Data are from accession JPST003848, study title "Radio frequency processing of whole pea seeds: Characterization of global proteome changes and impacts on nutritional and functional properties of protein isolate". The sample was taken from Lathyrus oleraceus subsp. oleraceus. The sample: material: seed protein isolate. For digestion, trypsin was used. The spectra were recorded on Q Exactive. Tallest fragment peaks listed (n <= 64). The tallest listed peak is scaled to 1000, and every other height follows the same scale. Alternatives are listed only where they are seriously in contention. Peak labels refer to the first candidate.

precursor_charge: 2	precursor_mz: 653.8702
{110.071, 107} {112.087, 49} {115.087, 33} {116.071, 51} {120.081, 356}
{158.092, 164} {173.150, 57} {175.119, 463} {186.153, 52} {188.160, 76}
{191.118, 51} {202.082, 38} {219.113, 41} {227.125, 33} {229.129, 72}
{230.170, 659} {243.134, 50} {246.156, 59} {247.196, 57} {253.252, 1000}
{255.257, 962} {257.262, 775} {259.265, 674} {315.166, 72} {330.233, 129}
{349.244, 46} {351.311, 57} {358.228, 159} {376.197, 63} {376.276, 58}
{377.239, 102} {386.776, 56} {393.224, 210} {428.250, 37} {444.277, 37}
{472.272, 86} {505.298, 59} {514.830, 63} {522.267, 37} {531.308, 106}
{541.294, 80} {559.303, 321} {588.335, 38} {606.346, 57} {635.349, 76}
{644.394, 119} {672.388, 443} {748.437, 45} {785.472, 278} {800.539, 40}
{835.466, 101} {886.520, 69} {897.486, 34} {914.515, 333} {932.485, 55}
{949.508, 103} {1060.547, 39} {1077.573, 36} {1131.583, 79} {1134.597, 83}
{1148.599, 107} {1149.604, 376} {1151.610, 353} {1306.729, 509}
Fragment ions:
m/z 175.119: y1+
m/z 246.156: y2+
m/z 393.224: y3+
m/z 522.267: y4+
m/z 635.349: y5+
m/z 748.437: y6+
m/z 835.466: y7+
m/z 949.508: y8+
m/z 358.228: b1+
m/z 472.272: b2+
m/z 559.303: b3+
m/z 672.388: b4+
m/z 785.472: b5+
m/z 914.515: b6+
m/z 158.092: y1-NH3+
m/z 229.129: y2-NH3+
m/z 376.197: y3-NH3+
m/z 932.485: y8-NH3+
m/z 541.294: b3-H2O+
m/z 897.486: b6-NH3+
m/z 330.233: a1+
m/z 444.277: a2+
m/z 531.308: a3+
m/z 644.394: a4+
m/z 886.520: a6+
m/z 1306.729: precursor+
m/z 315.166: int. NSL
m/z 428.250: int. NSLL
m/z 112.087: Imm-R-NH3
m/z 120.081: Imm-F
m/z 230.170: intact tag
Top hit: [TMT6plex]-QNSLLEFAR
Chance of being right: 0.99
Runners-up: none in contention
Elemental formula: C55[13C]4H96N15[15N]O17 | Theoretical neutral mass: 1305.7244 Da | Precursor mass error: +1.1 ppm | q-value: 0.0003 | Species: Pisum sativum